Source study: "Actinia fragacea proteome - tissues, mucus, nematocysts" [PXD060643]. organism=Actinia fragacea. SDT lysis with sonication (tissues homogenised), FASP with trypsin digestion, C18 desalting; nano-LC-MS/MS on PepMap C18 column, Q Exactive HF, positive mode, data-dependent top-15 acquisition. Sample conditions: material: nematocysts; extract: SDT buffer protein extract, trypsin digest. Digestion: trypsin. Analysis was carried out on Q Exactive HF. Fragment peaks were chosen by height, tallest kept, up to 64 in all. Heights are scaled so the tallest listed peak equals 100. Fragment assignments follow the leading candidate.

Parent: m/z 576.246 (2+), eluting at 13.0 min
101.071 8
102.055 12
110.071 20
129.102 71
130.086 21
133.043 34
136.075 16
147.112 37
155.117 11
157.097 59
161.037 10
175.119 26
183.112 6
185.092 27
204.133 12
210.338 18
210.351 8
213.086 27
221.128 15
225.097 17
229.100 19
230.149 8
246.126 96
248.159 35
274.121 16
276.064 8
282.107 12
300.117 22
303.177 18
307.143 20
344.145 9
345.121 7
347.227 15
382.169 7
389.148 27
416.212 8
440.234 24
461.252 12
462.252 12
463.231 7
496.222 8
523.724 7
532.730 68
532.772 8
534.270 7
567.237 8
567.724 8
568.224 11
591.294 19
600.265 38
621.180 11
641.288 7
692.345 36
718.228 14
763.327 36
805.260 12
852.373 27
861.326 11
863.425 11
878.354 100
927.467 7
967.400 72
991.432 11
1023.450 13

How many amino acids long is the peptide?
A total of 10 residues.

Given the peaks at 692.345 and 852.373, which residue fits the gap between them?
Gap 160.028: cysteine (C) with carbamidomethylation, residue mass 160.031.

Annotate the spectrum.
102.06 (imm. E); 129.10 (y1-18); 130.09 (y1-17); 133.04 (imm. C(cam)); 147.11 (y1); 157.10 (a2); 185.09 (b2); 230.15 (y2-18); 248.16 (y2); 282.11 (b3-18); 300.12 (b3); 344.15 (internal-EDV); 347.23 (y3); 462.25 (y4); 523.72 (y9-18^2+); 532.73 (y9^2+); 567.24 (prec-18^2+); 591.29 (y5); 692.35 (y6); 718.23 (internal-PDC(+57.02)TED); 805.26 (b7); 852.37 (y7); 967.40 (y8)

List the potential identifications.
SPDC(+57.02)TEDVTK
P(correct): 99%

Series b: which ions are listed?
b2, b3 and b7.

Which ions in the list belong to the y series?
y1, y2, y3, y4, y5, y6, y7, y8 and y9.

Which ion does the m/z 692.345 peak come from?
The identity of the m/z 692.345 peak is y6: the last 6 residues (TEDVTK), charge 1+.